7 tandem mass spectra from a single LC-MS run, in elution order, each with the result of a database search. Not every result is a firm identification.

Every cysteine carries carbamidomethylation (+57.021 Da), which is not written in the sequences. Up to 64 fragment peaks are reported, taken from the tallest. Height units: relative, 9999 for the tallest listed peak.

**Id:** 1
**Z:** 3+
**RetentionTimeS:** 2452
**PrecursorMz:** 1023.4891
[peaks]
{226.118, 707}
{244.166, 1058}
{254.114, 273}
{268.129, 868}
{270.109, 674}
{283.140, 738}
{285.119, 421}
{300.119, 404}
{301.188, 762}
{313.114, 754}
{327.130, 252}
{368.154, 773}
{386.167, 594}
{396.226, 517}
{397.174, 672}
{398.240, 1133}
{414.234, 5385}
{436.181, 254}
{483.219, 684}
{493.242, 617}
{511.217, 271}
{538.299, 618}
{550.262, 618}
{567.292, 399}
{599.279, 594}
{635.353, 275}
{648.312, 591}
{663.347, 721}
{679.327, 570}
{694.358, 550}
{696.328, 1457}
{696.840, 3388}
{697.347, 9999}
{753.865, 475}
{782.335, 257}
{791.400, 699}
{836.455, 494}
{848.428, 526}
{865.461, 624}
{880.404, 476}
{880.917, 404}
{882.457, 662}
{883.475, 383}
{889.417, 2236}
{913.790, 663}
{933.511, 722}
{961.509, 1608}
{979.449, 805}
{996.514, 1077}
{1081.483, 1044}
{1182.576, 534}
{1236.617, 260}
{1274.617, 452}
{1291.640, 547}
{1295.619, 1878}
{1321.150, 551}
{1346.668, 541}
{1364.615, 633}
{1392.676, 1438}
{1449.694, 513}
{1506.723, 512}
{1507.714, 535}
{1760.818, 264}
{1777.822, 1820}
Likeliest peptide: GDTGPP[+15.9949]GPQGLQGLP[+15.9949]GTGGPP[+15.9949]GENGKPGEP[+15.9949]GPK (confidence 0.30)
Fragment assignments: 226.118 [internal-PQ]; 244.166 [y2]; 268.129 [internal-GPP[+15.9949]]; 283.140 [internal-GPQ]; 300.119 [internal-P[+15.9949]GE]; 301.188 [y3]; 313.114 [b4-H2O]; 386.167 [internal-P[+15.9949]GTGG]; 396.226 [y4-H2O]; 397.174 [internal-PP[+15.9949]GE]; 414.234 [y4]; 483.219 [internal-P[+15.9949]GTGGP]; 493.242 [internal-PP[+15.9949]GPQ]; 511.217 [internal-PP[+15.9949]GEN]; 550.262 [internal-PP[+15.9949]GPQG]; 599.279 [internal-P[+15.9949]GENGK]; 648.312 [y13 2+]; 696.840 [y14 2+]; 697.347 [y7]; 753.865 [y16 2+]; 880.404 [y19-H2O 2+]; 880.917 [y19-NH3 2+]; 882.457 [y9]; 889.417 [y19 2+]; 996.514 [y10]; 1182.576 [y12]; 1274.617 [b14-NH3]; 1291.640 [b14]; 1295.619 [y13]; 1321.150 [y28 2+]; 1392.676 [y14]; 1449.694 [y15]; 1506.723 [y16]; 1507.714 [y16 M+1]; 1760.818 [y19-NH3]; 1777.822 [y19]

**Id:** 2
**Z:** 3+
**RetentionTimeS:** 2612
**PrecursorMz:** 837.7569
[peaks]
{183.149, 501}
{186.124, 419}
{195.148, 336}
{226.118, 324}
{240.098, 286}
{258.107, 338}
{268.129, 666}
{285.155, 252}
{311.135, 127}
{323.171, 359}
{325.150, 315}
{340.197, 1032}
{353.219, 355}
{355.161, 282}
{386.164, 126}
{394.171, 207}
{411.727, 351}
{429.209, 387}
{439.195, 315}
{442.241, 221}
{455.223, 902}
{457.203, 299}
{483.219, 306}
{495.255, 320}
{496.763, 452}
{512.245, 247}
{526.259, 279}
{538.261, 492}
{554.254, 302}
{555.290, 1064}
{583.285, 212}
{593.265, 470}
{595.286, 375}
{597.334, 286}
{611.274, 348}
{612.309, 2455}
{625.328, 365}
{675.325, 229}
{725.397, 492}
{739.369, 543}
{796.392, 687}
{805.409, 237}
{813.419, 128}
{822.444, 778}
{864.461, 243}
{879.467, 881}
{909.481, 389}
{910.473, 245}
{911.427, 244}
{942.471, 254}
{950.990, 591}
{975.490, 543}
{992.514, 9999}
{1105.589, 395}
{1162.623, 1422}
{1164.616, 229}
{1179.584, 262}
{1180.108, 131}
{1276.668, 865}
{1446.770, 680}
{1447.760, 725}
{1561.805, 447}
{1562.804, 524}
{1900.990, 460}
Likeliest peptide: KGRP[+15.9949]GPP[+15.9949]GVP[+15.9949]GMPGPIGWP[+15.9949]GPEGPR (confidence 0.20); else KGRP[+15.9949]GPP[+15.9949]GVPGM[+15.9949]PGPIGWP[+15.9949]GPEGPR (confidence 0.05)
Fragment assignments, taking the likeliest candidate: 186.124 [b2]; 538.261 [y5-NH3]; 555.290 [y5]; 595.286 [y6-NH3]; 612.309 [y6]; 911.427 [y8]; 1179.584 [b12]; 1276.668 [b13]

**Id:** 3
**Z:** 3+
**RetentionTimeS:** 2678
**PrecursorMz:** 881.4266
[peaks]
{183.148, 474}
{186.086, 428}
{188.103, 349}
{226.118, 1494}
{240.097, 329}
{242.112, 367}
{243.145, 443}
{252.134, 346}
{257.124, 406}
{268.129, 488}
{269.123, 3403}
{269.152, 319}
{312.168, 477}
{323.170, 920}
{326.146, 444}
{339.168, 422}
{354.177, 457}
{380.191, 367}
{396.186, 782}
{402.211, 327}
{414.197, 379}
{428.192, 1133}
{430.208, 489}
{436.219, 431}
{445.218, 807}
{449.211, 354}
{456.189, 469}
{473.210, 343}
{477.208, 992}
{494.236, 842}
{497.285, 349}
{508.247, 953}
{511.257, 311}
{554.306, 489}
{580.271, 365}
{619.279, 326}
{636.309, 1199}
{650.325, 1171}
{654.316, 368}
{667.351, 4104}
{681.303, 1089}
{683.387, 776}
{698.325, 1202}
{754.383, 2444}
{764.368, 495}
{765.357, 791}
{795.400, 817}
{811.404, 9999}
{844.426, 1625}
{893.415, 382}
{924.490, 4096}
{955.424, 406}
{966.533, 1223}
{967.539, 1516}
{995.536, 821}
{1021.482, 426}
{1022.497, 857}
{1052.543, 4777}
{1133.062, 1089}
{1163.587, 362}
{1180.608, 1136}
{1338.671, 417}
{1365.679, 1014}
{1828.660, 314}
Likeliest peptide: GFPGNPGAP[+15.9949]GSPGPAGQQGAIGSP[+15.9949]GPAGPR (confidence 0.40)
Fragment assignments: 186.086 [internal-GQ]; 226.118 [internal-PGA]; 242.112 [internal-GAP[+15.9949]]; 252.134 [internal-PGP]; 257.124 [internal-QQ]; 268.129 [internal-P[+15.9949]GP]; 269.123 [internal-PGN]; 312.168 [y3-NH3]; 323.170 [internal-PGPA]; 326.146 [internal-GNPG]; 339.168 [internal-PGAP[+15.9949]]; 354.177 [internal-PAGQ]; 380.191 [internal-PGPAG]; 396.186 [internal-PGAP[+15.9949]G]; 445.218 [a5]; 456.189 [b5-NH3]; 473.210 [b5]; 494.236 [internal-PGNPGA]; 497.285 [y5]; 508.247 [internal-PGPAGQ]; 554.306 [y6]; 650.325 [y7-NH3]; 667.351 [y7]; 681.303 [b8-NH3]; 698.325 [b8]; 754.383 [y8]; 811.404 [y9]; 844.426 [y19 2+]; 924.490 [y10]; 955.424 [b11]; 995.536 [y11]; 1052.543 [y12]; 1163.587 [y13-NH3]; 1180.608 [y13]; 1365.679 [y15]

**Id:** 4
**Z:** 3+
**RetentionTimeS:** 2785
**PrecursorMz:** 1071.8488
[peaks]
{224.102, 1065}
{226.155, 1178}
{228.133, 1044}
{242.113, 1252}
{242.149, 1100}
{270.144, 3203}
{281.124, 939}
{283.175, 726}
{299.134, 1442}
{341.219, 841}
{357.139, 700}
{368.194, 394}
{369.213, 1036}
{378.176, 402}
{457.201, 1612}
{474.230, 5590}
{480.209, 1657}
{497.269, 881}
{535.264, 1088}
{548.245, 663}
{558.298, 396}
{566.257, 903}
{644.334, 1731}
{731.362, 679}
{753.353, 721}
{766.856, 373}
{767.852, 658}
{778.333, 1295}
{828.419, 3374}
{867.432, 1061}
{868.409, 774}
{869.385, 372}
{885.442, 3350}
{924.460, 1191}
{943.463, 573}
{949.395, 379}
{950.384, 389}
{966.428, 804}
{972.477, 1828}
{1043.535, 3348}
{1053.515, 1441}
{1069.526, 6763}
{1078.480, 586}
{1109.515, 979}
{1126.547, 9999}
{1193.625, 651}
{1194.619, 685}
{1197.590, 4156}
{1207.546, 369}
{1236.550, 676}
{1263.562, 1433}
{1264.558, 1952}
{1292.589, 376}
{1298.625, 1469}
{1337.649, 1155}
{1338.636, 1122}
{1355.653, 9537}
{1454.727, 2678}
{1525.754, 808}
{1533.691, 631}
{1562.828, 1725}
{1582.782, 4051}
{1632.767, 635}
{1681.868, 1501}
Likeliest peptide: GPSGPP[+15.9949]GPDGNKGEP[+15.9949]GVVGAVGTAGPSGPSGLP[+15.9949]GER (confidence 0.75)
Fragment assignments: 224.102 [b3-H2O]; 228.133 [internal-VGA]; 242.113 [b3]; 270.144 [internal-P[+15.9949]GV]; 281.124 [b4-H2O]; 299.134 [b4]; 357.139 [internal-GEP[+15.9949]G]; 369.213 [internal-P[+15.9949]GVV]; 378.176 [b5-H2O]; 457.201 [y4-NH3]; 474.230 [y4]; 480.209 [internal-PP[+15.9949]GPD]; 497.269 [internal-P[+15.9949]GVVGA]; 535.264 [y11 2+]; 548.245 [b7-H2O]; 566.257 [b7]; 644.334 [y6]; 731.362 [y7]; 766.856 [b17 2+]; 778.333 [b9]; 828.419 [y8]; 867.432 [y9-H2O]; 868.409 [y9-NH3]; 885.442 [y9]; 949.395 [b11]; 972.477 [y10]; 1069.526 [y11]; 1109.515 [y12-NH3]; 1126.547 [y12]; 1197.590 [y13]; 1263.562 [b14]; 1264.558 [b14 M+1]; 1298.625 [y14]; 1337.649 [y15-H2O]; 1338.636 [y15-NH3]; 1355.653 [y15]; 1454.727 [y16]; 1525.754 [y17]; 1582.782 [y18]; 1681.868 [y19]

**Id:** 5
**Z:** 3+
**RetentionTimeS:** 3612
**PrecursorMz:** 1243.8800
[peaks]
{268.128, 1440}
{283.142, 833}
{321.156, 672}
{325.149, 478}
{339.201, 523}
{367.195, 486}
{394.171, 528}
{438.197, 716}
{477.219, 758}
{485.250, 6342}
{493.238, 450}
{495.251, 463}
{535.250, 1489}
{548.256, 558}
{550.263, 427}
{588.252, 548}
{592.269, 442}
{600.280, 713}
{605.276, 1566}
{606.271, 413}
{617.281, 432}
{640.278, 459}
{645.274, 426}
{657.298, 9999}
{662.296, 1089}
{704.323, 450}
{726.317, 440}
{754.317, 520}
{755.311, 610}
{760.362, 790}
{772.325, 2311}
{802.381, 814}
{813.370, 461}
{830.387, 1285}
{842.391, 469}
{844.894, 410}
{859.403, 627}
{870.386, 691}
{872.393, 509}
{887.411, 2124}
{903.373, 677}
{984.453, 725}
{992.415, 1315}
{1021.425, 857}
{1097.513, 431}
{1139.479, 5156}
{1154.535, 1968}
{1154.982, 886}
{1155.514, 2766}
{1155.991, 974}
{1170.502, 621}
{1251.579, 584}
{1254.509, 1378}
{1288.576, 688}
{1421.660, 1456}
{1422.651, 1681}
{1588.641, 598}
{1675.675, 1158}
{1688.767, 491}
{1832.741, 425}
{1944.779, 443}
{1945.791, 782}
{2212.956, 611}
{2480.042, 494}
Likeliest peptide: GPQGHQGPAGPP[+15.9949]GPP[+15.9949]GPP[+15.9949]GPP[+15.9949]GVSGGGYDFGYDGDFYR (confidence 0.75)
Fragment assignments: 268.128 [internal-GPP[+15.9949]]; 283.142 [b3]; 321.156 [y2-NH3]; 325.149 [internal-GPP[+15.9949]G]; 367.195 [internal-PP[+15.9949]GV]; 438.197 [internal-P[+15.9949]GPP[+15.9949]G]; 477.219 [b5]; 485.250 [y3]; 493.238 [internal-PAGPP[+15.9949]G]; 535.250 [internal-PP[+15.9949]GPP[+15.9949]G]; 548.256 [internal-PQGHQ]; 588.252 [b6-NH3]; 600.280 [y4]; 605.276 [b6]; 617.281 [b14-H2O 2+]; 640.278 [y5-NH3]; 645.274 [b7-NH3]; 657.298 [y5]; 662.296 [b7]; 754.317 [y6-H2O]; 755.311 [y6-NH3]; 772.325 [y6]; 813.370 [b9-NH3]; 830.387 [b9]; 844.894 [b19 2+]; 870.386 [b10-NH3]; 887.411 [b10]; 984.453 [b11]; 992.415 [y8]; 1021.425 [y19 2+]; 1097.513 [b12]; 1139.479 [y9]; 1154.535 [b13]; 1154.982 [y22 2+]; 1251.579 [b14]; 1254.509 [y10]; 1288.576 [y25 2+]; 1421.660 [b16]; 1422.651 [b16 M+1]; 1588.641 [y14]; 1675.675 [y15]; 1688.767 [b19]; 1944.779 [y18]; 1945.791 [y18 M+1]

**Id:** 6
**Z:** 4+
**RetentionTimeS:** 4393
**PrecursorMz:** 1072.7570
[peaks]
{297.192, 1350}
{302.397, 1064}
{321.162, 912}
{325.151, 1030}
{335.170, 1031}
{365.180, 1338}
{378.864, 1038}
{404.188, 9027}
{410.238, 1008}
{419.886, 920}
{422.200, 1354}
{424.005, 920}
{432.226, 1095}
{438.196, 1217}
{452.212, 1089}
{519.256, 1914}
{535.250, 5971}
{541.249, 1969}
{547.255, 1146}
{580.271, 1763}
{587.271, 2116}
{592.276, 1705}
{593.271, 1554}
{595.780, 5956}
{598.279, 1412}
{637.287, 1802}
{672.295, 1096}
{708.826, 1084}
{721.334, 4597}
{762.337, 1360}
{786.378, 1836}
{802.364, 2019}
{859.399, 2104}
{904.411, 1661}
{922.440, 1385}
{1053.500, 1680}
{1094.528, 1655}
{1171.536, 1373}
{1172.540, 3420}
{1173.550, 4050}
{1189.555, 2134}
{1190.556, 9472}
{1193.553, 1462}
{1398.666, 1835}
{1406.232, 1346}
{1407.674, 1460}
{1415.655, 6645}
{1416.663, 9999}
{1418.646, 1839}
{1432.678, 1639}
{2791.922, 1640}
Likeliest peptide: QQTLSMLQDGAAPTPGEEPPLMQEITAMQDRCLNMQEK as its M+1 isotope (confidence 0.60)
Fragment assignments: 325.151 [y5 2+]; 535.250 [y4]; 672.295 [b6-NH3]; 762.337 [y12 2+]; 1173.550 [b11]

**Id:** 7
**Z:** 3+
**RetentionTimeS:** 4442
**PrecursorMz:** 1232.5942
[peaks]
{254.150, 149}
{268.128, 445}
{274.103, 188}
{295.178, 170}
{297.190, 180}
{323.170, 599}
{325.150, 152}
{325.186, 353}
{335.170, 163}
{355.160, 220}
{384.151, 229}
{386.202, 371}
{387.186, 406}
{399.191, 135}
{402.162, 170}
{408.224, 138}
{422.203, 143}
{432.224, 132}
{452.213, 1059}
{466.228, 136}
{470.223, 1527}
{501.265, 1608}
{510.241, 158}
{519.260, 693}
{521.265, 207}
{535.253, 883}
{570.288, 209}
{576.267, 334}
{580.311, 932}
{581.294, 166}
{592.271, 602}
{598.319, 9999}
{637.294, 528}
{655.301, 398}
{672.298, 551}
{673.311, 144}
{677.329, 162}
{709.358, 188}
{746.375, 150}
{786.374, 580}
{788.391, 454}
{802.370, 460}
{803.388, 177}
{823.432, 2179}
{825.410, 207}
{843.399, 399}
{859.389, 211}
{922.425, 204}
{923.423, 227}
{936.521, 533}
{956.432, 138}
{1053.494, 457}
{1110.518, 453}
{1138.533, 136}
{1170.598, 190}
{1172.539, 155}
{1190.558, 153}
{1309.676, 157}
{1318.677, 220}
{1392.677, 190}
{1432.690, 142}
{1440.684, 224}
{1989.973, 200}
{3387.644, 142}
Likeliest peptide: TGDAGPVGPP[+15.9949]GPP[+15.9949]GPPGP[+15.9949]PGPPSAGFDFSFLPQPPQEK (confidence 0.15); else TGDAGPVGP[+15.9949]PGPP[+15.9949]GPPGPP[+15.9949]GPPSAGFDFSFLPQPPQEK (confidence 0.15)
Fragment assignments, taking the likeliest candidate: 254.150 [internal-GPV]; 268.128 [internal-GPP[+15.9949]]; 274.103 [b3]; 323.170 [internal-PQP]; 325.150 [internal-GPP[+15.9949]G]; 325.186 [internal-AGPV]; 355.160 [internal-PQE]; 384.151 [b5-H2O]; 386.202 [y3-H2O]; 387.186 [y3-NH3]; 402.162 [b5]; 422.203 [internal-P[+15.9949]GPPG]; 452.213 [internal-PPQE]; 501.265 [y4]; 519.260 [internal-PP[+15.9949]GPPG]; 535.253 [internal-PP[+15.9949]GPP[+15.9949]G]; 580.311 [y5-H2O]; 581.294 [y5-NH3]; 598.319 [y5]; 637.294 [b8-H2O]; 655.301 [b8]; 677.329 [internal-PQPPQE]; 709.358 [y6-NH3]; 823.432 [y7]; 922.425 [b11]; 923.423 [b11 M+1]; 936.521 [y8]; 1170.598 [y10]; 1432.690 [y12]; 1440.684 [b17]

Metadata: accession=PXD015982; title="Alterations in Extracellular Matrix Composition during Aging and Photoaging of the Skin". The sample was taken from Homo sapiens. Recorded for this sample: material: skin, inner arm (sun-protected); extract: insoluble ECM fraction (CNBr digest). Enzyme: trypsin. Instrument: LTQ Orbitrap Velos, HCD.